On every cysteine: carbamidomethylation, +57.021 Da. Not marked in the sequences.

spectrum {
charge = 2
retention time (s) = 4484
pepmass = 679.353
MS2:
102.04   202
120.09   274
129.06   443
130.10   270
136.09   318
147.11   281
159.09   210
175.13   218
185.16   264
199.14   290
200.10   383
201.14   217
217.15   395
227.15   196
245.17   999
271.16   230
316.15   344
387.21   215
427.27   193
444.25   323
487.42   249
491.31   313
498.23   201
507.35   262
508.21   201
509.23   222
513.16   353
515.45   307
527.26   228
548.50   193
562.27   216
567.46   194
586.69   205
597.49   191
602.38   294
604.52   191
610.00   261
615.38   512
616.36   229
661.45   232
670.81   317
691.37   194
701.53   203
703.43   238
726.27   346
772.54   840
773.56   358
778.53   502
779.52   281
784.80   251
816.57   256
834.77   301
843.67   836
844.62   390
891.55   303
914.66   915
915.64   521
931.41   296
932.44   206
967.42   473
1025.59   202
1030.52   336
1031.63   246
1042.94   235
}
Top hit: N(+0.98)EAQAAGLDNLLK, probability 0.98
Modified residues: deamidation on N1
Chemical formula: C57H96N16O22
From protein: Adenylate kinase, putative (TGME49_224900, A0A125YJX9)
Precursor neutral mass: 1356.691 Da
Residues the ladder does not order: N1-E2, G7-L8, N10-L12
Interpreted peaks: 147.11 [y1]; 217.15 [a2]; 227.15 [b2-18]; 245.17 [b2]; 316.15 [b3]; 427.27 [b4-17]; 444.25 [b4]; 487.42 [y4]; 498.23 [b5-17]; 602.38 [y5]; 670.81 [p-18^2+]; 772.54 [y7]; 773.56 [y7 iso1]; 843.67 [y8]; 844.62 [y8 iso1]; 914.66 [y9]; 915.64 [y9 iso1]; 1025.59 [y10-17]

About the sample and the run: Organism(s): Toxoplasma gondii. Enzymatic digestion was performed using trypsin. Data acquired on Orbitrap Eclipse. Fragment masses are of low resolution, good to about 0.5 m/z.